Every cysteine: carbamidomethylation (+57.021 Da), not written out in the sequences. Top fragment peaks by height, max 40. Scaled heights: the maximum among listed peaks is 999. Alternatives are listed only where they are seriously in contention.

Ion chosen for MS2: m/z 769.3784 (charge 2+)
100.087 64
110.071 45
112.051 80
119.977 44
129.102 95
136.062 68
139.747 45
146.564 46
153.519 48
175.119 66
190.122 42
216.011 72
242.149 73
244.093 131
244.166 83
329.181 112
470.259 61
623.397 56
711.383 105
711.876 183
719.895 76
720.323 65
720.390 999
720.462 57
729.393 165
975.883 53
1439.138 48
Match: not identified
Precursor neutral mass: 1536.742 Da

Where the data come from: Sample: Homo sapiens. Sample details: material: cultured cells (cell line). Tandem mass spectra were obtained on Q Exactive HF.